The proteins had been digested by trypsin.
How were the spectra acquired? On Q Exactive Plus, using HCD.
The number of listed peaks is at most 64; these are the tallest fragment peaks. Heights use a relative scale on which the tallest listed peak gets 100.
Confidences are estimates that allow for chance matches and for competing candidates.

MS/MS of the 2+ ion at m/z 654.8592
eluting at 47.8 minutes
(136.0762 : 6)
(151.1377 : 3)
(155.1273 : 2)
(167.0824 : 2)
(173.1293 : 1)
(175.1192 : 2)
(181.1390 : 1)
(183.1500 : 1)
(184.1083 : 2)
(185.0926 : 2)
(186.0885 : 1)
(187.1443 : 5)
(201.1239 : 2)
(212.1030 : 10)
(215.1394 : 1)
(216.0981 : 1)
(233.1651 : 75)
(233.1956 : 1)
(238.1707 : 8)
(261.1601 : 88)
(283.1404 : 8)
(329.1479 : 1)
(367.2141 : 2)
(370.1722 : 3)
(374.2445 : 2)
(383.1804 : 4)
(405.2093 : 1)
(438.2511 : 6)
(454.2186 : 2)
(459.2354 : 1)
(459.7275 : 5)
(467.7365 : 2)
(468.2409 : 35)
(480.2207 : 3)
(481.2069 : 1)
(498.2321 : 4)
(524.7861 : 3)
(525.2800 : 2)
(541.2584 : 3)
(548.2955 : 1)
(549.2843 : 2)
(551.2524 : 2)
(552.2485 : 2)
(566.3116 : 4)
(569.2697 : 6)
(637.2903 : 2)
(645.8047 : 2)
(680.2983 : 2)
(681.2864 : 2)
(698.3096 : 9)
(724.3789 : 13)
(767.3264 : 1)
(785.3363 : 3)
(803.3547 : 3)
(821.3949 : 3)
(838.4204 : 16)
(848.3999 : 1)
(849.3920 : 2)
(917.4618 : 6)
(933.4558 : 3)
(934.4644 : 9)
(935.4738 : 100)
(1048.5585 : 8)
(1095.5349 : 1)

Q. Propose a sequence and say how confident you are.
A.
1) FLIPNASQAESK[+4.0251] [near certain, 99%]

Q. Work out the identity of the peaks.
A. 151.14 y_1+ | 184.11 int(PN-CO) | 186.09 int(NA) | 212.10 int(PN) | 216.10 int(SQ) | 233.17 a_2+ | 238.17 y_2+ | 261.16 b_2+ | 283.14 int(PNA) | 329.15 int(QAE) | 367.21 y_3+ | 370.17 int(PNAS) | 374.24 b_3+ | 438.25 y_4+ | 459.24 y_9-H2O++ | 459.73 y_9-NH3++ | 468.24 y_9++ | 498.23 int(PNASQ) | 524.79 y_10++ | 548.30 y_5-H2O+ | 549.28 y_5-NH3+ | 566.31 y_5+ | 569.27 int(PNASQA) | 724.38 y_7+ | 821.39 y_8-NH3+ | 838.42 y_8+ | 917.46 y_9-H2O+ | 935.47 y_9+ | 1048.56 y_10+

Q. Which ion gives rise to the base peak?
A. That's y_9+ at m/z 935.4738, in other words the last 9 residues (PNASQAESK), charge 1+.

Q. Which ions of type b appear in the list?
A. b2 and b3.